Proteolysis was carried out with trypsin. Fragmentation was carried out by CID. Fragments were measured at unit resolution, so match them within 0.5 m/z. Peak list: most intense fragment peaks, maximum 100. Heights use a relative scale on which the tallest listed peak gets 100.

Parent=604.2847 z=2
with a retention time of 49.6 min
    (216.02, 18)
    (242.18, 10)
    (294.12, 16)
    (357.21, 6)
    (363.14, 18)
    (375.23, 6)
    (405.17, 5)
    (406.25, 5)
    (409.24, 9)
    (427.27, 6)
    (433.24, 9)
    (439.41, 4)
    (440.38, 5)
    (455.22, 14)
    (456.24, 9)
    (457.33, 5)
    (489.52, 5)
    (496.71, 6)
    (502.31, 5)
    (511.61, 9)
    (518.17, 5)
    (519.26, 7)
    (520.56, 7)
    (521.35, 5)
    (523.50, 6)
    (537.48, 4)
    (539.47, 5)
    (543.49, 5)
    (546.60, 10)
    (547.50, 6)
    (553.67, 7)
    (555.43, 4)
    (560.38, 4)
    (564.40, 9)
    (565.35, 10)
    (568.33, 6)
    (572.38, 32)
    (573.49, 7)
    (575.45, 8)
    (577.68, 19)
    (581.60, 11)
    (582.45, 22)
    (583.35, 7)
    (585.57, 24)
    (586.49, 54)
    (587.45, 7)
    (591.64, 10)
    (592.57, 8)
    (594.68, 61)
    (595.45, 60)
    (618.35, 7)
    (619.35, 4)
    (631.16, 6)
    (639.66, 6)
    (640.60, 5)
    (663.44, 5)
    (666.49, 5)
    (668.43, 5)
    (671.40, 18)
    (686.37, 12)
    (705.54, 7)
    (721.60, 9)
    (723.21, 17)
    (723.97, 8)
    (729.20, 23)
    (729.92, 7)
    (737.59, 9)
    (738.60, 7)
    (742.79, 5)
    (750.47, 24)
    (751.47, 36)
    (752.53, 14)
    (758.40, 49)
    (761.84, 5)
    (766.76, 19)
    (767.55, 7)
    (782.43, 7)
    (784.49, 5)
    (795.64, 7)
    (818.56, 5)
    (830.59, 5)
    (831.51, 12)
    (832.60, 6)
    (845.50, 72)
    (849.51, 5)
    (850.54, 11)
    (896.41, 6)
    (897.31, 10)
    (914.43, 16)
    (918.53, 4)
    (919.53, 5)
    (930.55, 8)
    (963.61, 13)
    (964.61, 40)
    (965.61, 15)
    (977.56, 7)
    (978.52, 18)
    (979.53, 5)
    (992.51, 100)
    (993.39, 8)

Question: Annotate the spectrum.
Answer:
ion	m/z
y2 +FK	294.12
y3 +D	409.24
y4 +Y	572.38
y5 +V	671.40
y6 +S	758.40
y7 +S	845.50
y8 +F	992.51
b2 +TN	216.02
b3 +F	363.14
b8	914.43
b4-NH3	433.24
b5-H2O	519.26
b6-H2O	618.35
b7-NH3	782.43
b8-H2O	896.41
b8-NH3	897.31
y4 13C	573.49
y8 13C	993.39

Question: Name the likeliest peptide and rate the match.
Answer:
#1 TNFSSVYDFK - 0.99

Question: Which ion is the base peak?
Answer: Ion: y8. m/z: 992.51. Corresponds to the last 8 residues (FSSVYDFK), charge 1+.

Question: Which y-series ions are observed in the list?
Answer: y2, y3, y4, y5, y6, y7 and y8.

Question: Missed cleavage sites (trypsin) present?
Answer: No site was missed.